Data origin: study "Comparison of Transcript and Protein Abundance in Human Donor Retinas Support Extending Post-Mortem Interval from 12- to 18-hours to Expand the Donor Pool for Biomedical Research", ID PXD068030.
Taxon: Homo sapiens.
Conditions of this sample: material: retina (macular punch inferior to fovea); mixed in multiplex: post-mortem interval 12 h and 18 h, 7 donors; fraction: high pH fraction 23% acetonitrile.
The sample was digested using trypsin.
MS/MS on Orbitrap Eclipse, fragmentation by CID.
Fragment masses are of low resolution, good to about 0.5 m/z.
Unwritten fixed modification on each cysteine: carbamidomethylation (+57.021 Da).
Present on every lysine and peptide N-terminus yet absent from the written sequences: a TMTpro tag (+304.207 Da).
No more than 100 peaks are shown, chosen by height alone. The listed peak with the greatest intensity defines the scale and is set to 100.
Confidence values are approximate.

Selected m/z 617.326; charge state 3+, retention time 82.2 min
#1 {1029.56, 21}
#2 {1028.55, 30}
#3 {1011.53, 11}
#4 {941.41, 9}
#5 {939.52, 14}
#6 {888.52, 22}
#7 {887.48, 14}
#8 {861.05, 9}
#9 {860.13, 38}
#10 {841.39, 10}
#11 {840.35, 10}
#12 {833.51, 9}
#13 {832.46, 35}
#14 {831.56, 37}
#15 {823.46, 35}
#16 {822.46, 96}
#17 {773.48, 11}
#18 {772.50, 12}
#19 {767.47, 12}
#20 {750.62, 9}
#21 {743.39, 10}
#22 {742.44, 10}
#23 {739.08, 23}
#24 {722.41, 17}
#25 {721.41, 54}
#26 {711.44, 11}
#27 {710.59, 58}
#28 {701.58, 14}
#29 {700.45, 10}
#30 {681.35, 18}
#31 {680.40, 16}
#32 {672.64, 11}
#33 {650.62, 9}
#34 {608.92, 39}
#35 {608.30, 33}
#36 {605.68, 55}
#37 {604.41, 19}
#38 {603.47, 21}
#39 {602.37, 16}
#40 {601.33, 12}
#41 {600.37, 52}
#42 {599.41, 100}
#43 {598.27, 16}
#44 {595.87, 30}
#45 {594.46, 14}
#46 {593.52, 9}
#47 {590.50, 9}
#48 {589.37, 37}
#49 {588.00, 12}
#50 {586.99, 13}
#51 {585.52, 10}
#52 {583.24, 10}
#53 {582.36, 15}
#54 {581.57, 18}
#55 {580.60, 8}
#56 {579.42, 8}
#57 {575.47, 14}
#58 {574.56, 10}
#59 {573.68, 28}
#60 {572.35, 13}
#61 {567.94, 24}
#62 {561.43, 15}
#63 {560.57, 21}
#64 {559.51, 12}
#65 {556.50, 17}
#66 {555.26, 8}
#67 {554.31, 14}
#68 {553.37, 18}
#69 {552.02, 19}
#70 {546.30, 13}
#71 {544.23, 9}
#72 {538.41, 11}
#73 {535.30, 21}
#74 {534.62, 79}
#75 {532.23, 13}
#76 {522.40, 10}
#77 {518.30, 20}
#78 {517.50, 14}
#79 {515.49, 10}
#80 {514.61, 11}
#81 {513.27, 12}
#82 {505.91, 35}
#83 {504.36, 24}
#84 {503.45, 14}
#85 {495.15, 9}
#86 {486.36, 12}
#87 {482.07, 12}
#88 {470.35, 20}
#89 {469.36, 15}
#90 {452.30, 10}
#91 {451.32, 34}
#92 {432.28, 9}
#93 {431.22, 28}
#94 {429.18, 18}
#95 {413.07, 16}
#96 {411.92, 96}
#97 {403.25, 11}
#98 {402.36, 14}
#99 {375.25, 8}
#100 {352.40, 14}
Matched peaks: y_5 431.22, y_10 1028.55, b_2 +ET 535.30, b_4 +SV 721.41, b_5 +T 822.46, b_10(2+) 710.59, b_11(2+) +G 739.08, b_12(2+) +G 767.47, b_13(2+) +Q 831.56, b_14(2+) +G 860.13, b_9-H2O(2+) 608.30, y_5 isotope 432.28, b_4 isotope 722.41, b_5 isotope 823.46, y_10 isotope 1029.56
Proposed peptide: ETSVTPSNLWGGQGL
Chance of being right: 0.80
Other contenders: anything else 0.20
Neutral mass: 1848.956 Da